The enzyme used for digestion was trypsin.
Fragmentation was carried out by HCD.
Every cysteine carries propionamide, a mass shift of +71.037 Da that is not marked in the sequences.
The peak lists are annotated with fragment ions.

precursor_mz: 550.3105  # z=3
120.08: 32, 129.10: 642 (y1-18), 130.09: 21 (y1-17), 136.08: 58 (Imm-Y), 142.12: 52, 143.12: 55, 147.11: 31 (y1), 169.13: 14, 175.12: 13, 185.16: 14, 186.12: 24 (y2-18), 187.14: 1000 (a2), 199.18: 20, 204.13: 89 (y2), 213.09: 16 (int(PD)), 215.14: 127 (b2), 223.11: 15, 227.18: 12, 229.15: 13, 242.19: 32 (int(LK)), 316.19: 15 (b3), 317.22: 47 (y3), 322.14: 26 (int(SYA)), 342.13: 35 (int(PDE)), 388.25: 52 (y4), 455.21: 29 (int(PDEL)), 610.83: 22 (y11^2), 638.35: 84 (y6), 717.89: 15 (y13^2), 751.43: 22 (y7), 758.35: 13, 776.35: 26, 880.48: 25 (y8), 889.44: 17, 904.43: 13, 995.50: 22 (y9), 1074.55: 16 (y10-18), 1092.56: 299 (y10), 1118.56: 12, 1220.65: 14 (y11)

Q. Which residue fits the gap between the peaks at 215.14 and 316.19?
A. Observed 101.05, residue mass 101.05, matched to threonine (T).

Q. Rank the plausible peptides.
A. TITLKPDELSYALGK
Posterior probability: 99%